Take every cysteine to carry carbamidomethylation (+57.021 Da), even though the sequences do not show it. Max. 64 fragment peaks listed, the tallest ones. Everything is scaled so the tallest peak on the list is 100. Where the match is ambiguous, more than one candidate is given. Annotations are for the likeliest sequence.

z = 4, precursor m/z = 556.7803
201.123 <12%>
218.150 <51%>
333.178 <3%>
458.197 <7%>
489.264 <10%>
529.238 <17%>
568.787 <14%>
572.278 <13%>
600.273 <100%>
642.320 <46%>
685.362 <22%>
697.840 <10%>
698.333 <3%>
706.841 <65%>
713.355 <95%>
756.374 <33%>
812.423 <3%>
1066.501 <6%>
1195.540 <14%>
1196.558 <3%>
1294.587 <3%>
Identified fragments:
* 201.123 = y2-NH3
* 218.150 = y2
* 333.178 = y3
* 458.197 = b4
* 489.264 = y5
* 529.238 = b5
* 568.787 = y10 2+
* 572.278 = a6
* 600.273 = b6
* 642.320 = y11 2+
* 685.362 = a7
* 697.840 = y12-H2O 2+
* 698.333 = y12-NH3 2+
* 706.841 = y12 2+
* 713.355 = b7
* 756.374 = y13 2+
* 812.423 = b8
ID: ERGDAALVEFTQRFDGVDAK (high, 99%)
Calculated monoisotopic mass: 2223.0920 Da
Precursor error: +0.0 ppm
Share of listed intensity explained: 95%
Bond coverage: 10 of 19
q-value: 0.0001
Protein: Histidinol dehydrogenase (hisD, P59400)
Observed mass: 2223.092 Da

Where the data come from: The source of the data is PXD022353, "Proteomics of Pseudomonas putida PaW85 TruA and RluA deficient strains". Organism(s): Pseudomonas putida KT2440. Peptides were generated by digestion with trypsin. MS instrument: LTQ Orbitrap XL.